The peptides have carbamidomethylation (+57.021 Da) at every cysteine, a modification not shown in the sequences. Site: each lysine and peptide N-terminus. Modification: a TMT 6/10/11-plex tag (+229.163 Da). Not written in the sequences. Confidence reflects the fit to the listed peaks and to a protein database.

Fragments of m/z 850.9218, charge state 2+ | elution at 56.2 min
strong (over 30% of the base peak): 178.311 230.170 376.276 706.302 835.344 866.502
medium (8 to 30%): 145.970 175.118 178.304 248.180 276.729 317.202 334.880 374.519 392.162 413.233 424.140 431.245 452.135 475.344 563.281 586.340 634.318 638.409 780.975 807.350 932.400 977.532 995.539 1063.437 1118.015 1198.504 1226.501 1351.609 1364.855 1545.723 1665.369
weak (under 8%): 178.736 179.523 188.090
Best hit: SNCDEPMYVK, very strong
PTMs: only the fixed ones; Chemical formula: C67[13C]8H119N15[15N]2O23S2; Precursor mass error: -1.5 ppm; Cleavages seen: 8 of 9; Protein match: Small ribosomal subunit protein eS12 (Rps12, P63323); Residues: 54-63; Taxon: Mus musculus; Cleavage: one end was not made by the enzyme; Stretches of unproven order: C3-D4
Peaks accounted for: y_1 +K at 376.276, y_2 +V at 475.344, y_3 +Y at 638.409, y_5 +PM at 866.502, y_6 +E at 995.539, b_1 +S at 317.202, b_2 +N at 431.245, b_4 +CD at 706.302, b_5 +E at 835.344, b_6 +P at 932.400, b_7 +M at 1063.437, b_8 +Y at 1226.501, y_6-H2O at 977.532, b_2-H2O at 413.233, a_3 at 563.281, a_5 at 807.350, a_8 at 1198.504, internal PMY at 392.162, tag ion at 230.170

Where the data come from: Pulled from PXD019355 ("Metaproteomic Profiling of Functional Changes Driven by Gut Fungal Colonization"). The specimen is from Mus musculus. Sample details: material: jejunal tissue. Digested with trypsin. Fragmentation was carried out by HCD, with Orbitrap Fusion Lumos as the instrument.